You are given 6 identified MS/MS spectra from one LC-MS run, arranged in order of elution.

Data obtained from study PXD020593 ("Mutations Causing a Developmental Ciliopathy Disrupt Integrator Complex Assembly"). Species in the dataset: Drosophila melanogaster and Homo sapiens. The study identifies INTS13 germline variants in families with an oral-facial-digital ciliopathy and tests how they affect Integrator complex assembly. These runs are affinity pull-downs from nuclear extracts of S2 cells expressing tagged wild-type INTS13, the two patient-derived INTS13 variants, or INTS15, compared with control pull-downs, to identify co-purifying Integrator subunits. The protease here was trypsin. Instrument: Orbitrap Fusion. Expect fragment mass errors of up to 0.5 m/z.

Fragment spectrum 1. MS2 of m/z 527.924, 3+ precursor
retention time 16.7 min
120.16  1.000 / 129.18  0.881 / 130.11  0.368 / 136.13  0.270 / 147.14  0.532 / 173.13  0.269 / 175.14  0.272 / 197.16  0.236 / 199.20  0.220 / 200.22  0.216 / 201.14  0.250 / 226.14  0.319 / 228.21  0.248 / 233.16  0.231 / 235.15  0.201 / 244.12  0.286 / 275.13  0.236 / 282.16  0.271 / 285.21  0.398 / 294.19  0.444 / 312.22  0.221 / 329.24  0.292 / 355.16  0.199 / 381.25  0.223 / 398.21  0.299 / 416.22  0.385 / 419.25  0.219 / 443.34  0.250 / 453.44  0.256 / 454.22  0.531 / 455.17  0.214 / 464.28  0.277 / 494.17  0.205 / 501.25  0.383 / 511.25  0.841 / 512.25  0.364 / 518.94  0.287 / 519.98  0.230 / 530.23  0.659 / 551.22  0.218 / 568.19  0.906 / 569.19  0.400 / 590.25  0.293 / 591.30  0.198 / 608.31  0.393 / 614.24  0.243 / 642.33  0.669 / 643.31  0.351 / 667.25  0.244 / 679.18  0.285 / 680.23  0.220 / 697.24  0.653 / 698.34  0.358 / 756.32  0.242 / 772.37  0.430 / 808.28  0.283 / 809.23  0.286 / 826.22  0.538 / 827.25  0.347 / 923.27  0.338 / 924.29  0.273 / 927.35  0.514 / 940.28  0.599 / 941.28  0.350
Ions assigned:
120.16,imm F
147.14,y1
294.19,y2
329.24,b3
398.21,b4-H2O
416.22,b4
443.34,b8(2+)
454.22,y3
455.17,y3 M+1
511.25,b5-H2O
512.25,b5-H2O M+1
551.22,y4-NH3
568.19,y4
569.19,y4 M+1
642.33,b6
643.31,b6 M+1
679.18,y5-H2O
697.24,y5
698.34,y5 M+1
756.32,b7
826.22,y6
827.25,y6 M+1
940.28,y7
941.28,y7 M+1
Best candidate: KAESILNEENC(+57.02)FK
Match probability: 0.99
Bond coverage: 9 of 12 | Observed mass: 1580.750 Da

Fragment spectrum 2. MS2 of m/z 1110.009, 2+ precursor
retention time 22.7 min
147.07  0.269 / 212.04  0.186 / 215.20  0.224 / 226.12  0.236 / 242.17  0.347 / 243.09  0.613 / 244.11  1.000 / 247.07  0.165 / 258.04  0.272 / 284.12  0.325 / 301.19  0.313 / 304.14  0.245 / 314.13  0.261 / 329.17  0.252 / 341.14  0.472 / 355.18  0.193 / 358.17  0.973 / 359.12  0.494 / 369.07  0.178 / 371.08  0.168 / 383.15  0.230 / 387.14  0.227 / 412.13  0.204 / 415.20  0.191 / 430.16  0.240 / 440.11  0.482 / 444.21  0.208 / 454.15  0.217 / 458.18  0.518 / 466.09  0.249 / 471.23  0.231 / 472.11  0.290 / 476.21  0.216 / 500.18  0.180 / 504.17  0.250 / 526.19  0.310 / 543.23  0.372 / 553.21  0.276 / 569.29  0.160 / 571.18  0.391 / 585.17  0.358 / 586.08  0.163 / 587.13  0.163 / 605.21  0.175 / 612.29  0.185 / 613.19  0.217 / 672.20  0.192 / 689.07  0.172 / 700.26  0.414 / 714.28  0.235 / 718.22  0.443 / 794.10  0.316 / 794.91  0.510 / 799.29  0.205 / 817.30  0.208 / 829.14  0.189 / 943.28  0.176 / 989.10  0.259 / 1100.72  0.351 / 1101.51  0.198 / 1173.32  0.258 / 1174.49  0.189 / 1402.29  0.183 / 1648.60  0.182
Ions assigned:
147.07,y1
215.20,a2
226.12,y2-H2O
243.09,b2
244.11,y2
314.13,b3
341.14,y3-NH3
358.17,y3
387.14,a4
415.20,b4
444.21,a5
454.15,b5-H2O
471.23,y4
472.11,b5
543.23,a6
553.21,b6-H2O
571.18,b6
585.17,y5
586.08,y5 M+1
587.13,y10(2+)
700.26,b7-H2O
714.28,y6
718.22,b7
799.29,b8-H2O
817.30,b8
943.28,y8
989.10,y18(2+)
1100.72,prec-H2O(2+)
1173.32,y10
1174.49,y10 M+1
1648.60,y14
Best candidate: IEATGVFVNDDDNDENINPK
Match probability: 0.99
Bond coverage: 15 of 19 | Observed mass: 2218.003 Da

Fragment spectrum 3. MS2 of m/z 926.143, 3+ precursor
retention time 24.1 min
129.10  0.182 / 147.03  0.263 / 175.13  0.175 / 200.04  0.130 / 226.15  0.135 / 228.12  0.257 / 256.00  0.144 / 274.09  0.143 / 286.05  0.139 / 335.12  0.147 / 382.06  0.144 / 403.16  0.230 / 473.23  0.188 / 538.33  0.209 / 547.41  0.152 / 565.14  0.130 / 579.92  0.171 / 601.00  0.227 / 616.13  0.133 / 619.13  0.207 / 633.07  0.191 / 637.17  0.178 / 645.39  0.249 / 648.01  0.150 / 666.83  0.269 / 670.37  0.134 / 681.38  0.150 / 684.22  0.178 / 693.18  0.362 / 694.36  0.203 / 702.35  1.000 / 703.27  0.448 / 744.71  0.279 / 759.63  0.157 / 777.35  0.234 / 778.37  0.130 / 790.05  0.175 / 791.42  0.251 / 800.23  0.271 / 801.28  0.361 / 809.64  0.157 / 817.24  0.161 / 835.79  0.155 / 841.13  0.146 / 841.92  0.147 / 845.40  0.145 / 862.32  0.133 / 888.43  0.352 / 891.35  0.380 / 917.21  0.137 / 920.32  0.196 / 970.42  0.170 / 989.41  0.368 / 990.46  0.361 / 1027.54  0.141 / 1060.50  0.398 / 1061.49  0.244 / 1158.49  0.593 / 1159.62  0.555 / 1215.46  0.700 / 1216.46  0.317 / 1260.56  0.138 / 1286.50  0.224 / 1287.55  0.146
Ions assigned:
129.10,y1-H2O
147.03,y1
228.12,y2-H2O
286.05,b2
473.23,y5
645.39,y7
666.83,b13(2+)
693.18,b14-H2O(2+)
702.35,y8
703.27,y8 M+1
801.28,y9
809.64,b16(2+)
888.43,y10
920.32,prec-H2O(3+)
989.41,y11
1060.50,y12
1061.49,y12 M+1
1260.56,y14
Best candidate: EREQGSGNTTSANALTVATSVGTAGGLVK
Match probability: 0.90
Bond coverage: 12 of 28 | Observed mass: 2775.407 Da

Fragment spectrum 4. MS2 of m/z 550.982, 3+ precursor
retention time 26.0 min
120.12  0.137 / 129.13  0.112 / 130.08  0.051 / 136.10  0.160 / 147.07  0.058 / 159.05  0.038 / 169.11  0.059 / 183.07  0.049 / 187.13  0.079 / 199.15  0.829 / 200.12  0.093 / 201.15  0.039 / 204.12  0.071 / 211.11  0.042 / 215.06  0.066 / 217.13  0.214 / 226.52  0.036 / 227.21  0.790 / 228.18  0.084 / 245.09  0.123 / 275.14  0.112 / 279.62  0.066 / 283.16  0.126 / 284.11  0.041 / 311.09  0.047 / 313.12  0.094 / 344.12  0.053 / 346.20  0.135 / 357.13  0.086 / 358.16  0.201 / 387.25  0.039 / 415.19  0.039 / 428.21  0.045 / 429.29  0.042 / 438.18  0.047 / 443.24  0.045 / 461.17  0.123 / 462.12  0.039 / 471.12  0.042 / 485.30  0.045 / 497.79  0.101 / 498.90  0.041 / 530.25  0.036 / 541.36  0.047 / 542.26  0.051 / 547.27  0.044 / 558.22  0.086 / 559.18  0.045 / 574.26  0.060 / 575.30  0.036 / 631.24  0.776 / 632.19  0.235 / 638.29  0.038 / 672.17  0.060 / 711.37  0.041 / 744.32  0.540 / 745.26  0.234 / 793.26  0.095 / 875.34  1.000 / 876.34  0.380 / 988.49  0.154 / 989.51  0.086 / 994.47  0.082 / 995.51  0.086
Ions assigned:
129.13,y1-H2O
147.07,y1
187.13,a2
215.06,b2
357.13,y3
443.24,b4
485.30,y4
497.79,y9(2+)
542.26,y5
558.22,b5
744.32,b14-H2O(2+) or b14-NH3(2+)
994.47,y9
Best candidate: VDIDDVPILEGKPIK
Match probability: 0.90
Bond coverage: 8 of 14 | Observed mass: 1649.924 Da

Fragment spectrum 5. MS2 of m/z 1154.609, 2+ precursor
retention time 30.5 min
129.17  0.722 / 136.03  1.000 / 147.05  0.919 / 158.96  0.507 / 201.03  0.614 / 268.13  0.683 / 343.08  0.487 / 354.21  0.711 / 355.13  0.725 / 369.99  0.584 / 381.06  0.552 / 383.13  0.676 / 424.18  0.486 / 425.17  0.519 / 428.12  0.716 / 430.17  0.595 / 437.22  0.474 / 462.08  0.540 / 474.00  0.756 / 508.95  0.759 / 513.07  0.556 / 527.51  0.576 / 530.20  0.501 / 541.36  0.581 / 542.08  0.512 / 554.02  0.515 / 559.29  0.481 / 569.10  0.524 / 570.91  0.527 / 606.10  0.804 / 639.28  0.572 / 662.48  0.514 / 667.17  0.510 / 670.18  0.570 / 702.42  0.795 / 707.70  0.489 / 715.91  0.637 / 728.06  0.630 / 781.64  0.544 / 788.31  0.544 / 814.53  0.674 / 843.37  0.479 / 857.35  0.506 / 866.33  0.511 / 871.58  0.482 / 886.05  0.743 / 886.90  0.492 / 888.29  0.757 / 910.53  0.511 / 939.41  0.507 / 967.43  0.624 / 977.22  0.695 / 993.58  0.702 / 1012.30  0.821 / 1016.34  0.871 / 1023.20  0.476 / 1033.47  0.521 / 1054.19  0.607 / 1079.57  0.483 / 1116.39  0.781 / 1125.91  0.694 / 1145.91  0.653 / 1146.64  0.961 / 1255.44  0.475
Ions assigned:
147.05,y1
428.12,b4
462.08,y4
541.36,b5
606.10,y6
814.53,b7
866.33,y8
967.43,y9
1145.91,prec-H2O(2+)
Best candidate: KVISLC(+57.02)ISPVEDTFLSGSLDK
Match probability: 0.90
Bond coverage: 8 of 20 | Observed mass: 2307.203 Da

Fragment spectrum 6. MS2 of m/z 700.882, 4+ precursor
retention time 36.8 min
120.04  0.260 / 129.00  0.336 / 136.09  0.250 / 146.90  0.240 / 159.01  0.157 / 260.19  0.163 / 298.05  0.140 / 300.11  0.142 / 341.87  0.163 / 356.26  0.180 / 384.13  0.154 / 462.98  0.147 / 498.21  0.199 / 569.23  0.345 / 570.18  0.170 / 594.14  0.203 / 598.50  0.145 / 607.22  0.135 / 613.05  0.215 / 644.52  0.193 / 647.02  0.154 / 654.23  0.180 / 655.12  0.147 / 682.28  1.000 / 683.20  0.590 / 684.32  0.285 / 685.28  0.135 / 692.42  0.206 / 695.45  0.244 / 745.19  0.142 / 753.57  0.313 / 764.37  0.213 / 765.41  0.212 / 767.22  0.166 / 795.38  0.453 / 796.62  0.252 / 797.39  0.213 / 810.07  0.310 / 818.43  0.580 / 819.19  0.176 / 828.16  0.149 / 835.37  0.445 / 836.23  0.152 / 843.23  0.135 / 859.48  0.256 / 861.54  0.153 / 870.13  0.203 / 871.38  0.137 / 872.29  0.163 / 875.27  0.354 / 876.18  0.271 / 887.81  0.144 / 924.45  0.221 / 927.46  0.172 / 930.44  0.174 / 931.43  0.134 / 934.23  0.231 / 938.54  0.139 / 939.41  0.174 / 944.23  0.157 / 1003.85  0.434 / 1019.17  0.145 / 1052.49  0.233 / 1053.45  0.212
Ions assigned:
129.00,a1 or y1-H2O
146.90,y1
260.19,y2 or y4(2+)
341.87,b6(2+)
498.21,b4
569.23,b5
570.18,b5 M+1
654.23,y12(2+) or a6
682.28,b6
753.57,y14(2+)
764.37,y7
795.38,b7
818.43,y15(2+)
835.37,y8
836.23,y8 M+1
870.13,b15(2+)
875.27,y16(2+)
924.45,b8
934.23,b16(2+) or y9
939.41,y17(2+)
1003.85,y18(2+)
1019.17,b18(2+)
1052.49,b9
Best candidate: RVELALIEQLESLEDKVASASMQLK
Match probability: 0.99
Bond coverage: 12 of 24 | Observed mass: 2799.499 Da